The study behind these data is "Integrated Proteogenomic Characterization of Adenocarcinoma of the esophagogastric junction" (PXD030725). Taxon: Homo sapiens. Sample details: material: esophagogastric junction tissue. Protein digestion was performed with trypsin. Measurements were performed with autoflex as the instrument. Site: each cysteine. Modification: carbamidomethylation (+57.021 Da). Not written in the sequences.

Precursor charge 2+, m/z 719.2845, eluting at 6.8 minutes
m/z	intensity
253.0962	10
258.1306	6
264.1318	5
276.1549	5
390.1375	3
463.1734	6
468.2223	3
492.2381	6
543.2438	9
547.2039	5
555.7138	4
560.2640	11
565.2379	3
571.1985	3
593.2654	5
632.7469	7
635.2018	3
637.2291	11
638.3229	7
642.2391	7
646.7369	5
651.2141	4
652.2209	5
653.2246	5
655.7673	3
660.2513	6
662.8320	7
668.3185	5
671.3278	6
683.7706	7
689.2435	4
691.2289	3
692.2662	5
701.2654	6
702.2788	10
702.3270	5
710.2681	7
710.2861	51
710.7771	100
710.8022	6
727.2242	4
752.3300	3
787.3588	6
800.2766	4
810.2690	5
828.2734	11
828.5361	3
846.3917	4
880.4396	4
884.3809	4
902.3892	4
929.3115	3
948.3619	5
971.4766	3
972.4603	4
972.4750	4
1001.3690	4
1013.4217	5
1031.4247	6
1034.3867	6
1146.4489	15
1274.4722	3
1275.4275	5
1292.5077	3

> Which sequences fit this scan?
{"QYDEDGHTSEEK": 0.99}

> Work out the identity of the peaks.
* 264.1318 = a2
* 276.1549 = y2
* 492.2381 = y4
* 637.2291 = b11-H2O++
* 646.7369 = y11-NH3++
* 651.2141 = b5
* 691.2289 = b6-NH3
* 710.2861 = precursor-H2O++
* 710.7771 = precursor-NH3++
* 787.3588 = y7
* 828.2734 = b7-NH3
* 884.3809 = y8-H2O
* 902.3892 = y8
* 929.3115 = b8-NH3
* 1013.4217 = y9-H2O
* 1031.4247 = y9
* 1146.4489 = y10
* 1292.5077 = y11-NH3

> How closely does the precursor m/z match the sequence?
The error is -10.2 ppm, given a calculated m/z of 719.2919.

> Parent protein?
Kinesin light chain 4 (KLC4, Q9NSK0), residues 155 to 166.

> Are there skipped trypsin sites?
Zero.

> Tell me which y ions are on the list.
y2, y4, y7, y8, y9 and y10.